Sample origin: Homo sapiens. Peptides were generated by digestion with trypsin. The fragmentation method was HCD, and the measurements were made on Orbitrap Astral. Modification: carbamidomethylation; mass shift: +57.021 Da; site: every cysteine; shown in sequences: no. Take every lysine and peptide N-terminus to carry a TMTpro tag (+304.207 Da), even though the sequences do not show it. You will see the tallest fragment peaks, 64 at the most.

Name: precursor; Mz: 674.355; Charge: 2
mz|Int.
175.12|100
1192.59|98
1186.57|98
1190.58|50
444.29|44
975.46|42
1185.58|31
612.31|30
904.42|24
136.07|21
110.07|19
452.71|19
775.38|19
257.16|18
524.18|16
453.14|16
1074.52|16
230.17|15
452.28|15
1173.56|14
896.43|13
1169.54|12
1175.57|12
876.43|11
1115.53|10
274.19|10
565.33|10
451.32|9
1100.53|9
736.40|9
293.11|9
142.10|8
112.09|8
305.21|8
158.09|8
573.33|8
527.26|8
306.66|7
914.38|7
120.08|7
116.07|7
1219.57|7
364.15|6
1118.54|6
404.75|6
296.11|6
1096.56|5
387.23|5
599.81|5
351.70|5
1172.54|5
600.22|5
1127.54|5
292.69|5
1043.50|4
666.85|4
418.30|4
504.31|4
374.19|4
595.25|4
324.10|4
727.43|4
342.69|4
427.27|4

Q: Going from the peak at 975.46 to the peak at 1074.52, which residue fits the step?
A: That is a gap of 99.06, so it matches valine (V) (residue mass 99.07).

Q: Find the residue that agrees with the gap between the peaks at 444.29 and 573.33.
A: Spacing 129.04 -> glutamate (E), residue mass 129.04.

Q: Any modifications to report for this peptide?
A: Modifications to report: none.

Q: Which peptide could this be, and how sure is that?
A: FCYEAVVR (confident)

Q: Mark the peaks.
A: 112.09: imm R-17; 120.08: imm F; 136.07: imm Y; 158.09: y1-17; 175.12: y1; 257.16: y2-17; 274.19: y2; 305.21: tag ion; 364.15: int YEA; 427.27: y4-17; 444.29: y4; 452.28: b1; 453.14: int CYE; 524.18: int CYEA; 573.33: y5; 612.31: b2; 736.40: y6; 775.38: b3; 876.43: a4; 896.43: y7; 904.42: b4; 975.46: b5; 1074.52: b6

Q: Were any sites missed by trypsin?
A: None.

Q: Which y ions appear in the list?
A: y1, y2, y4, y5, y6 and y7.

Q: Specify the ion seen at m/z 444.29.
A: Ion: y4. m/z: 444.29. Corresponds to the last 4 residues (AVVR), charge 1+.